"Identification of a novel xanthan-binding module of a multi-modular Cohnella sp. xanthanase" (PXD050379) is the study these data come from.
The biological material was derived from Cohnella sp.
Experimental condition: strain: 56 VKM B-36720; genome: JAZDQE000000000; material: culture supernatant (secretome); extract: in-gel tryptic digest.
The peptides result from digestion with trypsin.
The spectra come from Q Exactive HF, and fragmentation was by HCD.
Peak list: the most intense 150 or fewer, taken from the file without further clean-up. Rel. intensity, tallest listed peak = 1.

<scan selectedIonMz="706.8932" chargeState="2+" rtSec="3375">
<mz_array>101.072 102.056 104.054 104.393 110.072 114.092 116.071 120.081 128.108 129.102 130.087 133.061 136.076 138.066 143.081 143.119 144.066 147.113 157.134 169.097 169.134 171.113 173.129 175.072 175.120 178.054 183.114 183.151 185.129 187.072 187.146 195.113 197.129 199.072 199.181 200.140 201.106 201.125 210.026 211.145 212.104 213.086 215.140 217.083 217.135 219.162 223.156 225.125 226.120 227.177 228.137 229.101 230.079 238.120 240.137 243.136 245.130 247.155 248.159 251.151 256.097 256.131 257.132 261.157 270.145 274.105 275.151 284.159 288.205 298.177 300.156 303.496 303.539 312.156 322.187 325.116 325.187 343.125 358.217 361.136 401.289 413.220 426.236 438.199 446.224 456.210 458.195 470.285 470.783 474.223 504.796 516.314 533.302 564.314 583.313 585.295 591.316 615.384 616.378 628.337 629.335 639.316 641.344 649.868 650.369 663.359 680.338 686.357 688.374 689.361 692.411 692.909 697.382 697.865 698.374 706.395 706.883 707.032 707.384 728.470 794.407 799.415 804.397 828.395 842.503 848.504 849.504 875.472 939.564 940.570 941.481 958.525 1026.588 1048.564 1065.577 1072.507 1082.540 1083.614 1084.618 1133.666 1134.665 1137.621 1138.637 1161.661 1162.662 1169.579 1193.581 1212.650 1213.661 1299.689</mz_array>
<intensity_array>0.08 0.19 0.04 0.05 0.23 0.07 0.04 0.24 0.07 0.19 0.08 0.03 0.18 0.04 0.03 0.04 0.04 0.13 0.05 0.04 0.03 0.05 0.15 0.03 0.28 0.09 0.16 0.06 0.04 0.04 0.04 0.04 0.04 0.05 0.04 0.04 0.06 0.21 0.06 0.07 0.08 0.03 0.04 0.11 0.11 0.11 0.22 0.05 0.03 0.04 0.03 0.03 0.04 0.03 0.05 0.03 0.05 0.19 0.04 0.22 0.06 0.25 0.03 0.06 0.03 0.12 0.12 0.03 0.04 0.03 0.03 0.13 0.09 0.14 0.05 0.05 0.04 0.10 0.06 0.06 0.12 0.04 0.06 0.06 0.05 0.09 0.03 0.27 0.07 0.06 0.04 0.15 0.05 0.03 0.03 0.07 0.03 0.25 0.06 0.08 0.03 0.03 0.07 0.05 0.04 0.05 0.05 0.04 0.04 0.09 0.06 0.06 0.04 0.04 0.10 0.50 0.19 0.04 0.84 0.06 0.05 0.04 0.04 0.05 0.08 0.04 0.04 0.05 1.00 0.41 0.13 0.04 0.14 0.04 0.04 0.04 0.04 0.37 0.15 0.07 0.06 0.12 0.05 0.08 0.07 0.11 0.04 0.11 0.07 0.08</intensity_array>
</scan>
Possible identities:
* LSEGSPNIVDLIR (confidence 99%)
Modifications: none
Elemental formula: C61H105N17O21
Share of listed intensity explained: 36%
Cleavages seen: 12 of 12
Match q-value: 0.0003
Protein: Carbamoyl phosphate synthase large chain (carB, A0ABT6TIZ2)
Position in protein: 997-1009
Fragment ions:
- 175.120: y1 +R
- 288.205: y2 +I
- 401.289: y3 +L
- 516.314: y4 +D
- 615.384: y5 +V
- 728.470: y6 +I
- 842.503: y7 +N
- 939.564: y8 +P
- 470.285: y8^2
- 1026.588: y9 +S
- 1083.614: y10 +G
- 1212.650: y11 +E
- 1299.689: y12 +S
- 201.125: b2 +LS
- 474.223: b5 +EGS
- 504.796: y9-H2O^2
- 533.302: y10-H2O^2
- 641.344: y12-H2O^2
- 183.114: b2-H2O
- 312.156: b3-H2O
- 456.210: b5-H2O
- 173.129: a2
- 446.224: a5
- 698.374: p-NH3^2
- 274.105: internal SEG
- 325.187: internal PNI
- 361.136: internal SEGS
- 102.056: imm E
- 470.783: y8^2 13C
- 940.570: y8 13C
- 1084.618: y10 13C
- 1213.661: y11 13C